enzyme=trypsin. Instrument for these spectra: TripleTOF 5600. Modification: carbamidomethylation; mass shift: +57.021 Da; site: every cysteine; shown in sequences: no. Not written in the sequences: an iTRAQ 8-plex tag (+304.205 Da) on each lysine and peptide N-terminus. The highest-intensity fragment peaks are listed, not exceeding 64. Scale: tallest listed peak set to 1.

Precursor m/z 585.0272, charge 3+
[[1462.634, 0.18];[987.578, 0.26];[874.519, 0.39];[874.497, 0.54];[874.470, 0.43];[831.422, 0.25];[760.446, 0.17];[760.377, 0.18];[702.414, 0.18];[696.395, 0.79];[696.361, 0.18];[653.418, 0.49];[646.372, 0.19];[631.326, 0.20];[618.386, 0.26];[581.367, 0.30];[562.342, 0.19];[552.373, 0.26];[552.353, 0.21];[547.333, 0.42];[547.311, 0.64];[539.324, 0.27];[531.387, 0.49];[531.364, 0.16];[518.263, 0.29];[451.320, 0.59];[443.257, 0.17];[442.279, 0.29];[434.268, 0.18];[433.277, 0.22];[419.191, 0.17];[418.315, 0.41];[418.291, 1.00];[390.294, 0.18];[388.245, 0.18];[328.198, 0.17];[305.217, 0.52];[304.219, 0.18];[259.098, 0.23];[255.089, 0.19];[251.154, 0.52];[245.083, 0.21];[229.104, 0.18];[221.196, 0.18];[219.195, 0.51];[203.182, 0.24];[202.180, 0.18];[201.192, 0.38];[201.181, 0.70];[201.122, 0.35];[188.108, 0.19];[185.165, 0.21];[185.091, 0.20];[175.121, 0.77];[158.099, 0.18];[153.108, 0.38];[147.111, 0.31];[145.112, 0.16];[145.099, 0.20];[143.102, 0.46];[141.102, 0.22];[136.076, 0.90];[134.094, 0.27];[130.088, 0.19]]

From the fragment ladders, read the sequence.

The precursor's neutral mass is 1752.060 Da, given m/z 585.0272 and charge 3+.

The y-ion series, read from the C-terminus, with a start of 19.018 (water plus a proton):
y1 451.320: +432.302 = K(+304.21)
y2 552.373: +101.053 = T
y3 653.418: +101.045 = T
The last y ion falls 1099.65 short of MH+, which corresponds to an unread stretch

The b series is read from the N-terminus and starts from a proton (1.007):
b1 433.277: +432.270 = Q with the terminal +304.21
b2 547.311: +114.034 = N
b3 646.372: +99.061 = V
b5 874.497: +228.125 = perhaps D + L/I, or E + V (order unknown)
b6 987.578: +113.081 = L/I

The complement of y 653.418 lies 113.08 from b 987.578: L/I

Combined: QNV[228.125]LLTTK. These steps give only the mass of each gap. L = Leu or Ile.

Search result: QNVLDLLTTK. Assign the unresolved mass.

Gap 228.125 -> LD (228.111)
Calculated mass 1752.061 Da; observed 1752.060 Da.

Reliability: secure
Annotation: 451.32 (y1 +K); 552.37 (y2 +T); 653.42 (y3 +T); 433.28 (b1 +Q); 547.31 (b2 +N); 646.37 (b3 +V); 874.50 (b5 +LD); 987.58 (b6 +L); 618.39 (a3)